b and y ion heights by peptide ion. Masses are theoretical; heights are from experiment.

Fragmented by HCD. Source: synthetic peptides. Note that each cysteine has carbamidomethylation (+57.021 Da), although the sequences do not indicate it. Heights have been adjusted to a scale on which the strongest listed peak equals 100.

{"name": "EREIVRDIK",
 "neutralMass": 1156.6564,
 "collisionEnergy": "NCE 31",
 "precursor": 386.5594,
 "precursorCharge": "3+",
 "peakList": [
  {"peak_mz": 147.113, "rel_int": 25, "ann": "y1"},
  {"peak_mz": 260.197, "rel_int": 19, "ann": "y2"},
  {"peak_mz": 286.151, "rel_int": 4, "ann": "b2"},
  {"peak_mz": 392.227, "rel_int": 12, "ann": "b6 2+"},
  {"peak_mz": 415.194, "rel_int": 8, "ann": "b3"},
  {"peak_mz": 449.741, "rel_int": 100, "ann": "b7 2+"},
  {"peak_mz": 506.283, "rel_int": 5, "ann": "b8 2+"},
  {"peak_mz": 528.278, "rel_int": 11, "ann": "b4"},
  {"peak_mz": 627.346, "rel_int": 6, "ann": "b5"}
]}

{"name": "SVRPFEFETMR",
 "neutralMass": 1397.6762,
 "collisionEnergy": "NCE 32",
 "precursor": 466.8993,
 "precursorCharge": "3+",
 "peakList": [
  {"peak_mz": 172.108, "rel_int": 1, "ann": "b3 2+"},
  {"peak_mz": 175.119, "rel_int": 28, "ann": "y1"},
  {"peak_mz": 187.108, "rel_int": 8, "ann": "b2"},
  {"peak_mz": 204.107, "rel_int": 1, "ann": "y3 2+"},
  {"peak_mz": 220.634, "rel_int": 1, "ann": "b4 2+"},
  {"peak_mz": 294.169, "rel_int": 2, "ann": "b5 2+"},
  {"peak_mz": 306.159, "rel_int": 16, "ann": "y2"},
  {"peak_mz": 342.163, "rel_int": 3, "ann": "y5 2+"},
  {"peak_mz": 343.209, "rel_int": 26, "ann": "b3"},
  {"peak_mz": 358.690, "rel_int": 7, "ann": "b6 2+"},
  {"peak_mz": 407.207, "rel_int": 85, "ann": "y3"},
  {"peak_mz": 432.224, "rel_int": 3, "ann": "b7 2+"},
  {"peak_mz": 440.262, "rel_int": 4, "ann": "b4"},
  {"peak_mz": 528.745, "rel_int": 1, "ann": "y8 2+"},
  {"peak_mz": 536.250, "rel_int": 78, "ann": "y4"},
  {"peak_mz": 587.330, "rel_int": 48, "ann": "b5"},
  {"peak_mz": 606.795, "rel_int": 38, "ann": "y9 2+"},
  {"peak_mz": 656.329, "rel_int": 6, "ann": "y10 2+"},
  {"peak_mz": 683.318, "rel_int": 59, "ann": "y5"},
  {"peak_mz": 716.373, "rel_int": 100, "ann": "b6"},
  {"peak_mz": 812.361, "rel_int": 7, "ann": "y6"},
  {"peak_mz": 863.441, "rel_int": 15, "ann": "b7"},
  {"peak_mz": 959.429, "rel_int": 2, "ann": "y7"},
  {"peak_mz": 992.484, "rel_int": 3, "ann": "b8"},
  {"peak_mz": 1056.482, "rel_int": 3, "ann": "y8"}
]}

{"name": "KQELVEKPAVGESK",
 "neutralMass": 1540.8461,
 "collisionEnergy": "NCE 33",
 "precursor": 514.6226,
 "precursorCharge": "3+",
 "peakList": [
  {"peak_mz": 147.113, "rel_int": 19, "ann": "y1"},
  {"peak_mz": 234.145, "rel_int": 36, "ann": "y2"},
  {"peak_mz": 257.161, "rel_int": 6, "ann": "b2"},
  {"peak_mz": 344.187, "rel_int": 56, "ann": "y7 2+"},
  {"peak_mz": 363.187, "rel_int": 2, "ann": "y3"},
  {"peak_mz": 386.203, "rel_int": 8, "ann": "b3"},
  {"peak_mz": 408.235, "rel_int": 8, "ann": "y8 2+"},
  {"peak_mz": 420.209, "rel_int": 22, "ann": "y4"},
  {"peak_mz": 472.756, "rel_int": 3, "ann": "y9 2+"},
  {"peak_mz": 499.287, "rel_int": 19, "ann": "b4"},
  {"peak_mz": 519.277, "rel_int": 28, "ann": "y5"},
  {"peak_mz": 522.290, "rel_int": 5, "ann": "y10 2+"},
  {"peak_mz": 578.832, "rel_int": 5, "ann": "y11 2+"},
  {"peak_mz": 590.314, "rel_int": 30, "ann": "y6"},
  {"peak_mz": 598.356, "rel_int": 20, "ann": "b5"},
  {"peak_mz": 643.354, "rel_int": 9, "ann": "y12 2+"},
  {"peak_mz": 654.862, "rel_int": 5, "ann": "b12 2+"},
  {"peak_mz": 687.367, "rel_int": 100, "ann": "y7"},
  {"peak_mz": 698.378, "rel_int": 17, "ann": "b13 2+"},
  {"peak_mz": 707.383, "rel_int": 12, "ann": "y13 2+"},
  {"peak_mz": 727.398, "rel_int": 22, "ann": "b6"},
  {"peak_mz": 815.462, "rel_int": 8, "ann": "y8"},
  {"peak_mz": 855.493, "rel_int": 8, "ann": "b7"},
  {"peak_mz": 944.505, "rel_int": 6, "ann": "y9"},
  {"peak_mz": 1043.573, "rel_int": 5, "ann": "y10"}
]}

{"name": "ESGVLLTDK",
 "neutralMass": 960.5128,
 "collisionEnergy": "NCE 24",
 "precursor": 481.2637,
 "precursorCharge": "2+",
 "peakList": [
  {"peak_mz": 147.113, "rel_int": 3, "ann": "y1"},
  {"peak_mz": 217.082, "rel_int": 5, "ann": "b2"},
  {"peak_mz": 262.140, "rel_int": 7, "ann": "y2"},
  {"peak_mz": 274.103, "rel_int": 2, "ann": "b3"},
  {"peak_mz": 295.181, "rel_int": 3, "ann": "y5 2+"},
  {"peak_mz": 344.716, "rel_int": 2, "ann": "y6 2+"},
  {"peak_mz": 363.187, "rel_int": 36, "ann": "y3"},
  {"peak_mz": 373.172, "rel_int": 2, "ann": "b4"},
  {"peak_mz": 373.226, "rel_int": 2, "ann": "y7 2+"},
  {"peak_mz": 416.742, "rel_int": 2, "ann": "y8 2+"},
  {"peak_mz": 476.271, "rel_int": 52, "ann": "y4"},
  {"peak_mz": 589.356, "rel_int": 100, "ann": "y5"},
  {"peak_mz": 688.424, "rel_int": 4, "ann": "y6"},
  {"peak_mz": 745.445, "rel_int": 21, "ann": "y7"},
  {"peak_mz": 832.477, "rel_int": 5, "ann": "y8"}
]}

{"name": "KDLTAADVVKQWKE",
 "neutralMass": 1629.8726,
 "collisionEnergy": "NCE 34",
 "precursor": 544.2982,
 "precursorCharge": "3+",
 "peakList": [
  {"peak_mz": 148.060, "rel_int": 100, "ann": "y1"},
  {"peak_mz": 244.129, "rel_int": 18, "ann": "b2"},
  {"peak_mz": 276.155, "rel_int": 45, "ann": "y2"},
  {"peak_mz": 357.213, "rel_int": 13, "ann": "b3"},
  {"peak_mz": 359.698, "rel_int": 11, "ann": "y5 2+"},
  {"peak_mz": 409.232, "rel_int": 11, "ann": "y6 2+"},
  {"peak_mz": 458.261, "rel_int": 5, "ann": "b4"},
  {"peak_mz": 458.766, "rel_int": 11, "ann": "y7 2+"},
  {"peak_mz": 462.235, "rel_int": 18, "ann": "y3"},
  {"peak_mz": 516.280, "rel_int": 8, "ann": "y8 2+"},
  {"peak_mz": 529.298, "rel_int": 18, "ann": "b5"},
  {"peak_mz": 551.798, "rel_int": 5, "ann": "y9 2+"},
  {"peak_mz": 585.330, "rel_int": 5, "ann": "b11 2+"},
  {"peak_mz": 590.293, "rel_int": 13, "ann": "y4"},
  {"peak_mz": 600.335, "rel_int": 13, "ann": "b6"},
  {"peak_mz": 637.841, "rel_int": 16, "ann": "y11 2+"},
  {"peak_mz": 678.370, "rel_int": 8, "ann": "b12 2+"},
  {"peak_mz": 694.383, "rel_int": 13, "ann": "y12 2+"},
  {"peak_mz": 715.362, "rel_int": 45, "ann": "b7"},
  {"peak_mz": 718.388, "rel_int": 32, "ann": "y5"},
  {"peak_mz": 742.417, "rel_int": 5, "ann": "b13 2+"},
  {"peak_mz": 751.896, "rel_int": 24, "ann": "y13 2+"},
  {"peak_mz": 814.430, "rel_int": 18, "ann": "b8"},
  {"peak_mz": 817.457, "rel_int": 16, "ann": "y6"},
  {"peak_mz": 913.499, "rel_int": 8, "ann": "b9"},
  {"peak_mz": 916.525, "rel_int": 3, "ann": "y7"},
  {"peak_mz": 1031.552, "rel_int": 5, "ann": "y8"},
  {"peak_mz": 1041.594, "rel_int": 5, "ann": "b10"},
  {"peak_mz": 1102.589, "rel_int": 5, "ann": "y9"},
  {"peak_mz": 1173.626, "rel_int": 3, "ann": "y10"}
]}

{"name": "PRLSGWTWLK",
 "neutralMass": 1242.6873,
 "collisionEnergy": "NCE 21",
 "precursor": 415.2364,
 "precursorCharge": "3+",
 "peakList": [
  {"peak_mz": 147.113, "rel_int": 16, "ann": "y1"},
  {"peak_mz": 227.642, "rel_int": 7, "ann": "b4 2+"},
  {"peak_mz": 254.161, "rel_int": 7, "ann": "b2"},
  {"peak_mz": 256.153, "rel_int": 5, "ann": "b5 2+"},
  {"peak_mz": 260.197, "rel_int": 16, "ann": "y2"},
  {"peak_mz": 274.166, "rel_int": 23, "ann": "y4 2+"},
  {"peak_mz": 349.193, "rel_int": 57, "ann": "b6 2+"},
  {"peak_mz": 367.205, "rel_int": 7, "ann": "y5 2+"},
  {"peak_mz": 399.716, "rel_int": 9, "ann": "b7 2+"},
  {"peak_mz": 446.276, "rel_int": 39, "ann": "y3"},
  {"peak_mz": 454.277, "rel_int": 9, "ann": "b4"},
  {"peak_mz": 492.756, "rel_int": 7, "ann": "b8 2+"},
  {"peak_mz": 511.299, "rel_int": 50, "ann": "b5"},
  {"peak_mz": 547.324, "rel_int": 100, "ann": "y4"},
  {"peak_mz": 573.825, "rel_int": 7, "ann": "y9 2+"},
  {"peak_mz": 697.378, "rel_int": 23, "ann": "b6"},
  {"peak_mz": 733.403, "rel_int": 7, "ann": "y5"},
  {"peak_mz": 790.425, "rel_int": 5, "ann": "y6"},
  {"peak_mz": 798.426, "rel_int": 7, "ann": "b7"},
  {"peak_mz": 984.505, "rel_int": 5, "ann": "b8"}
]}

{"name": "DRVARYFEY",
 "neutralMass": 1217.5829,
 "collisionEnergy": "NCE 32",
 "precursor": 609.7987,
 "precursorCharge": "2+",
 "peakList": [
  {"peak_mz": 182.081, "rel_int": 13, "ann": "y1"},
  {"peak_mz": 272.135, "rel_int": 6, "ann": "b2"},
  {"peak_mz": 299.675, "rel_int": 9, "ann": "b5 2+"},
  {"peak_mz": 371.204, "rel_int": 1, "ann": "b3"},
  {"peak_mz": 381.206, "rel_int": 3, "ann": "b6 2+"},
  {"peak_mz": 442.241, "rel_int": 2, "ann": "b4"},
  {"peak_mz": 454.741, "rel_int": 4, "ann": "b7 2+"},
  {"peak_mz": 519.262, "rel_int": 20, "ann": "b8 2+"},
  {"peak_mz": 552.285, "rel_int": 100, "ann": "y8 2+"},
  {"peak_mz": 777.357, "rel_int": 2, "ann": "y5"},
  {"peak_mz": 848.394, "rel_int": 8, "ann": "y6"},
  {"peak_mz": 947.462, "rel_int": 14, "ann": "y7"}
]}

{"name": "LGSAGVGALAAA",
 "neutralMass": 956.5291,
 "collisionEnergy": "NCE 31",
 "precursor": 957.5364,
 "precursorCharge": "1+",
 "peakList": [
  {"peak_mz": 171.113, "rel_int": 5, "ann": "b2"},
  {"peak_mz": 232.129, "rel_int": 9, "ann": "y3"},
  {"peak_mz": 258.145, "rel_int": 6, "ann": "b3"},
  {"peak_mz": 386.203, "rel_int": 29, "ann": "b5"},
  {"peak_mz": 485.272, "rel_int": 46, "ann": "b6"},
  {"peak_mz": 542.293, "rel_int": 9, "ann": "b7"},
  {"peak_mz": 613.330, "rel_int": 100, "ann": "b8"},
  {"peak_mz": 629.362, "rel_int": 8, "ann": "y8"},
  {"peak_mz": 726.414, "rel_int": 51, "ann": "b9"},
  {"peak_mz": 797.452, "rel_int": 43, "ann": "b10"},
  {"peak_mz": 868.489, "rel_int": 22, "ann": "b11"}
]}

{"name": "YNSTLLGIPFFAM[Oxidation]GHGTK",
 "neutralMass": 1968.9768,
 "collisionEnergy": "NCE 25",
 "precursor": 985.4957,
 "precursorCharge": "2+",
 "peakList": [
  {"peak_mz": 278.114, "rel_int": 3, "ann": "b2"},
  {"peak_mz": 305.182, "rel_int": 2, "ann": "y3"},
  {"peak_mz": 365.146, "rel_int": 2, "ann": "b3"},
  {"peak_mz": 466.193, "rel_int": 2, "ann": "b4"},
  {"peak_mz": 499.262, "rel_int": 2, "ann": "y5"},
  {"peak_mz": 579.277, "rel_int": 5, "ann": "b5"},
  {"peak_mz": 646.298, "rel_int": 2, "ann": "y6"},
  {"peak_mz": 692.361, "rel_int": 5, "ann": "b6"},
  {"peak_mz": 696.361, "rel_int": 2, "ann": "y13 2+"},
  {"peak_mz": 717.335, "rel_int": 3, "ann": "y7"},
  {"peak_mz": 749.383, "rel_int": 9, "ann": "b7"},
  {"peak_mz": 752.903, "rel_int": 2, "ann": "y14 2+"},
  {"peak_mz": 803.427, "rel_int": 2, "ann": "y15 2+"},
  {"peak_mz": 846.943, "rel_int": 4, "ann": "y16 2+"},
  {"peak_mz": 862.467, "rel_int": 11, "ann": "b8"},
  {"peak_mz": 864.403, "rel_int": 3, "ann": "y8"},
  {"peak_mz": 1011.472, "rel_int": 2, "ann": "y9"},
  {"peak_mz": 1108.524, "rel_int": 100, "ann": "y10"},
  {"peak_mz": 1221.609, "rel_int": 8, "ann": "y11"},
  {"peak_mz": 1278.630, "rel_int": 36, "ann": "y12"},
  {"peak_mz": 1391.714, "rel_int": 18, "ann": "y13"},
  {"peak_mz": 1504.798, "rel_int": 3, "ann": "y14"}
]}

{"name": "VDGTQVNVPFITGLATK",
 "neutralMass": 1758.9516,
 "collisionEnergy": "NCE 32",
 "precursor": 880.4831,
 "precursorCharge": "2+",
 "peakList": [
  {"peak_mz": 147.113, "rel_int": 5, "ann": "y1"},
  {"peak_mz": 215.103, "rel_int": 7, "ann": "b2"},
  {"peak_mz": 248.160, "rel_int": 4, "ann": "y2"},
  {"peak_mz": 272.124, "rel_int": 6, "ann": "b3"},
  {"peak_mz": 319.198, "rel_int": 6, "ann": "y3"},
  {"peak_mz": 373.172, "rel_int": 5, "ann": "b4"},
  {"peak_mz": 432.282, "rel_int": 2, "ann": "y4"},
  {"peak_mz": 489.303, "rel_int": 8, "ann": "y5"},
  {"peak_mz": 501.230, "rel_int": 13, "ann": "b5"},
  {"peak_mz": 590.351, "rel_int": 17, "ann": "y6"},
  {"peak_mz": 600.299, "rel_int": 5, "ann": "b6"},
  {"peak_mz": 703.435, "rel_int": 4, "ann": "y7"},
  {"peak_mz": 714.342, "rel_int": 8, "ann": "b7"},
  {"peak_mz": 813.410, "rel_int": 7, "ann": "b8"},
  {"peak_mz": 850.503, "rel_int": 3, "ann": "y8"},
  {"peak_mz": 947.556, "rel_int": 100, "ann": "y9"},
  {"peak_mz": 1046.625, "rel_int": 15, "ann": "y10"},
  {"peak_mz": 1160.667, "rel_int": 34, "ann": "y11"},
  {"peak_mz": 1259.736, "rel_int": 20, "ann": "y12"}
]}

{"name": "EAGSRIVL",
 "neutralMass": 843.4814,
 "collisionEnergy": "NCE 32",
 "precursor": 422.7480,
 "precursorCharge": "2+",
 "peakList": [
  {"peak_mz": 132.102, "rel_int": 49, "ann": "y1"},
  {"peak_mz": 201.087, "rel_int": 4, "ann": "b2"},
  {"peak_mz": 231.170, "rel_int": 9, "ann": "y2"},
  {"peak_mz": 500.355, "rel_int": 6, "ann": "y4"},
  {"peak_mz": 501.242, "rel_int": 9, "ann": "b5"},
  {"peak_mz": 587.388, "rel_int": 9, "ann": "y5"},
  {"peak_mz": 614.326, "rel_int": 4, "ann": "b6"},
  {"peak_mz": 644.409, "rel_int": 100, "ann": "y6"},
  {"peak_mz": 713.394, "rel_int": 4, "ann": "b7"},
  {"peak_mz": 715.446, "rel_int": 15, "ann": "y7"}
]}

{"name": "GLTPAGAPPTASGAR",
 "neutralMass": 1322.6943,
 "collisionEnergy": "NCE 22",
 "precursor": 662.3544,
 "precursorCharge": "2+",
 "peakList": [
  {"peak_mz": 171.113, "rel_int": 1, "ann": "b2"},
  {"peak_mz": 272.160, "rel_int": 6, "ann": "b3"},
  {"peak_mz": 378.704, "rel_int": 2, "ann": "y8 2+"},
  {"peak_mz": 440.250, "rel_int": 2, "ann": "b5"},
  {"peak_mz": 497.272, "rel_int": 1, "ann": "b6"},
  {"peak_mz": 526.778, "rel_int": 100, "ann": "y12 2+"},
  {"peak_mz": 568.309, "rel_int": 16, "ann": "b7"},
  {"peak_mz": 577.302, "rel_int": 18, "ann": "y13 2+"},
  {"peak_mz": 756.400, "rel_int": 34, "ann": "y8"},
  {"peak_mz": 827.437, "rel_int": 3, "ann": "y9"},
  {"peak_mz": 884.458, "rel_int": 7, "ann": "y10"},
  {"peak_mz": 955.496, "rel_int": 2, "ann": "y11"},
  {"peak_mz": 1052.548, "rel_int": 11, "ann": "y12"}
]}